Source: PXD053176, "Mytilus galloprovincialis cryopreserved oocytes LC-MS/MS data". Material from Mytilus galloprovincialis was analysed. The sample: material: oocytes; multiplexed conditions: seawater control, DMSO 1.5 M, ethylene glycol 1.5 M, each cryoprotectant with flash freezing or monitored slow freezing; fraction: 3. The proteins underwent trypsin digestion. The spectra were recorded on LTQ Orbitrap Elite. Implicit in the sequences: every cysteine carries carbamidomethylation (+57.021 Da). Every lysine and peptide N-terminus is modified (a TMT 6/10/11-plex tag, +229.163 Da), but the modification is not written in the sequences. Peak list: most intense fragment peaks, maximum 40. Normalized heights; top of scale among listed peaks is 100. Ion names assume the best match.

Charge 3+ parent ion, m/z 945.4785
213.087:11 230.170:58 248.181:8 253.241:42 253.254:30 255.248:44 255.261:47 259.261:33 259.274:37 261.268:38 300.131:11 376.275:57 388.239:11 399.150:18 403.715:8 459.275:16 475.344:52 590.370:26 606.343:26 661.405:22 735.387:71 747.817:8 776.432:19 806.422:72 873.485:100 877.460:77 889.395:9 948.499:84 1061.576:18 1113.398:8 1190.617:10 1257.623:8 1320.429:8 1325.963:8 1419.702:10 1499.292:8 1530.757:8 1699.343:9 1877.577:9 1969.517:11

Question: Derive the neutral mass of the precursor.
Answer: The expression (m/z − 1.00728) × 3 evaluates to 2833.414 Da.

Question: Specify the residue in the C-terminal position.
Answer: Lysine, written K.

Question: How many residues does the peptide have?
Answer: A total of 25 residues.

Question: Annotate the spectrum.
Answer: 873.485 is y6, 948.499 is b8, 877.460 is b7, 806.422 is b6, 735.387 is b5, 230.170 is intact tag, 376.275 is y1, 475.344 is y2, 606.343 is b4, 590.370 is y3, 661.405 is y4, 776.432 is y5, 399.150 is PDAD internal, 1061.576 is b9, 459.275 is b3, 300.131 is GGNA internal, 388.239 is b2, 213.087 is PD internal, 1190.617 is b10, 1530.757 is y13, 1257.623 is y10-NH3

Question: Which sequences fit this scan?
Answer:
1. GTAFEAAALEGGNAASENAPDADVK - 99%